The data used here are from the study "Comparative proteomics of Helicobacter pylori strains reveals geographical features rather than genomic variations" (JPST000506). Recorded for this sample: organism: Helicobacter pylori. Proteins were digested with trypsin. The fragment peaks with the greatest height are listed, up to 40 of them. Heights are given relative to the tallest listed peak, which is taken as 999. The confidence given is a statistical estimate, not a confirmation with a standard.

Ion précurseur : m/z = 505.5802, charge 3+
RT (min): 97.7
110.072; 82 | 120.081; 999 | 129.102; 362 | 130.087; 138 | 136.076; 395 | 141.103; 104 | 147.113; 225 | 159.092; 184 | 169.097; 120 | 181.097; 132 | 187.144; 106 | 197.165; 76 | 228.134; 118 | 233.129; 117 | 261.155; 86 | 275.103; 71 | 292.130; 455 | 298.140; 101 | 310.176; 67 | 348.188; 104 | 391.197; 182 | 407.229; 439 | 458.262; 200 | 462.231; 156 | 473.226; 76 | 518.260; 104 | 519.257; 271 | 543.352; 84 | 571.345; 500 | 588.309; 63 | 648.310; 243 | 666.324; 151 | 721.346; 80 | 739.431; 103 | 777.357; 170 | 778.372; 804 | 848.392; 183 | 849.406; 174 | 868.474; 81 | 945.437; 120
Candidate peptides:
1. YQVQFAGGQEPYK [very high, 99%]
Monoisotopic mass: 1513.7201 Da; Matched intensity: 66%; Bonds covered: 9 of 12; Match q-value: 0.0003; Protein match: Uncharacterized aminotransferase HP_0736 (HP_0736, O25436); Protein's organism: Helicobacter pylori; Measured neutral mass: 1513.719 Da
Fragment annotation:
imm F 120.081
y1-H2O 129.102
y1-NH3 130.087
imm Y 136.076
y1 147.113
int(QV) 228.134
b2-NH3 275.103
b2 292.130
y2 310.176
b3 391.197
y3 407.229
y4-H2O 518.260
b4 519.257
b5-H2O 648.310
b5 666.324
y6 721.346
b7-NH3 777.357
y7 778.372
y8 849.406